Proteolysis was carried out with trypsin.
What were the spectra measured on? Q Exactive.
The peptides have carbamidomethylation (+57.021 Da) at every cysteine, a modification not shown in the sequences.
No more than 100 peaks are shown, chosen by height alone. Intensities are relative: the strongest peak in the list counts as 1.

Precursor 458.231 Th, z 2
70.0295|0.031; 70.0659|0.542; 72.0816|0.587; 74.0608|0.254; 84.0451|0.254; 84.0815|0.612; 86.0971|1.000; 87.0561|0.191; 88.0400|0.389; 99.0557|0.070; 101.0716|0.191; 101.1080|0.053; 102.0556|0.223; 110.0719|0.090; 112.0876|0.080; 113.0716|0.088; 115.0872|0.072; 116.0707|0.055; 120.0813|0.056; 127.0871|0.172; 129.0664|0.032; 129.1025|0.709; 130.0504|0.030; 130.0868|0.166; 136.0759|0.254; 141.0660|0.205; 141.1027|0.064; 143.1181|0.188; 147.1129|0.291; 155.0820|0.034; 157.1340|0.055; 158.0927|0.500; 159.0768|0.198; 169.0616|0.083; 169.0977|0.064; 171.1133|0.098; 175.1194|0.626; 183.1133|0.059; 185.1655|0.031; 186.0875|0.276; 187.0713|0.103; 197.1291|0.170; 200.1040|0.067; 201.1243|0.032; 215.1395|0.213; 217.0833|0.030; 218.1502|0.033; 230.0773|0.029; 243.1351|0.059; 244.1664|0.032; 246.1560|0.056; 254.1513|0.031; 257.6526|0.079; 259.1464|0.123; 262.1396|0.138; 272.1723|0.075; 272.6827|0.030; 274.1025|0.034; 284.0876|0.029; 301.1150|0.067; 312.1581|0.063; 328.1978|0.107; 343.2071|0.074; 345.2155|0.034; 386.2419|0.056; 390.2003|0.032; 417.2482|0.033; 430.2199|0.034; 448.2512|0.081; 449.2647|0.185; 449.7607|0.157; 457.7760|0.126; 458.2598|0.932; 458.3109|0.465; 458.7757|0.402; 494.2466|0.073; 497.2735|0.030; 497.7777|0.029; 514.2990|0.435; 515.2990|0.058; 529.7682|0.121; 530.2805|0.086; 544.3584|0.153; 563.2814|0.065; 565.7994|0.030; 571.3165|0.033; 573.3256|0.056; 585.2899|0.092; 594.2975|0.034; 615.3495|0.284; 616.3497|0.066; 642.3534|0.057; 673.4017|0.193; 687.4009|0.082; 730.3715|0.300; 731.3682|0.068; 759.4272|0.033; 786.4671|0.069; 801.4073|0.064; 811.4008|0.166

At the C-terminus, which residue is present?
R, arginine.

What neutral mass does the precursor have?
914.447 Da, obtained as 2 × (m/z − 1.00728).

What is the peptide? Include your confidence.
* NADTPIER, 99%

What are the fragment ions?
y1 (175.1194), y3 (417.2482), y4 (514.2990), y4++ (257.6526), y5 (615.3495), y6 (730.3715), y7 (801.4073), b2 (186.0875), b3 (301.1150), y4-NH3 (497.2735), b2-NH3 (169.0616), b3-NH3 (284.0876), b6-H2O (594.2975), a1 (87.0561), a2 (158.0927), imm P (70.0659), imm T (74.0608), imm E-H2O (84.0451), imm L/I (86.0971), imm D (88.0400), imm E (102.0556), imm R-NH3 (112.0876), y4 isotope (515.2990), y5 isotope (616.3497), y6 isotope (731.3682)